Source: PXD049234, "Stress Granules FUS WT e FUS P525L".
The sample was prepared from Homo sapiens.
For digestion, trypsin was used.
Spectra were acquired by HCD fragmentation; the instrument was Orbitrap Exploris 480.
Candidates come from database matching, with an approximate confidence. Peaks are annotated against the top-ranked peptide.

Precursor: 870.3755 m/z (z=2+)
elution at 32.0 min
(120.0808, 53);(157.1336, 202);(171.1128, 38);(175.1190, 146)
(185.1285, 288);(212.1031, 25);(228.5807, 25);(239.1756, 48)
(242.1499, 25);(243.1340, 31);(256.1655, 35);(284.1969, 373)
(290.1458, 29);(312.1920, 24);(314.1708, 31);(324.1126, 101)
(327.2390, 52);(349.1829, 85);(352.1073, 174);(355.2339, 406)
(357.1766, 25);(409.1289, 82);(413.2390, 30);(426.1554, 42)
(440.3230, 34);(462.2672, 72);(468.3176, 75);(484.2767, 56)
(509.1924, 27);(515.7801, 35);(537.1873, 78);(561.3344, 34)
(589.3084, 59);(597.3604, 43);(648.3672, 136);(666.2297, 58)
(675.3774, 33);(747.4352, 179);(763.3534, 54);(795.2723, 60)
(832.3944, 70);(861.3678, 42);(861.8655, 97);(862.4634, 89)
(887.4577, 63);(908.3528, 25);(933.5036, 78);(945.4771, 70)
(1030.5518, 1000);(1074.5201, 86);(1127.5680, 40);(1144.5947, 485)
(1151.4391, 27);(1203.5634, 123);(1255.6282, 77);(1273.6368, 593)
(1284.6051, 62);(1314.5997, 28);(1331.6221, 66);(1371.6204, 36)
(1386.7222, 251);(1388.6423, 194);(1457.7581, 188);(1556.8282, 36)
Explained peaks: {"175.1190": "y1", "290.1458": "y2", "324.1126": "a3", "352.1073": "b3", "357.1766": "internal-ELN", "409.1289": "b4", "509.1924": "a5", "537.1873": "b5", "589.3084": "y4", "666.2297": "b6", "763.3534": "y12²⁺", "795.2723": "b7", "832.3944": "y6", "861.3678": "parent-H2O²⁺", "861.8655": "parent-NH3²⁺", "908.3528": "b8", "945.4771": "y7", "1074.5201": "y8", "1151.4391": "b10", "1203.5634": "y9", "1314.5997": "y10-NH3", "1331.6221": "y10", "1371.6204": "y11-NH3", "1388.6423": "y11"}
Candidates, best first:
#1 C(pyrocam)AHGQEELNEWLDR (prob. 75%)
#2 something unlisted (prob. 25%)
Measured neutral mass: 1738.736 Da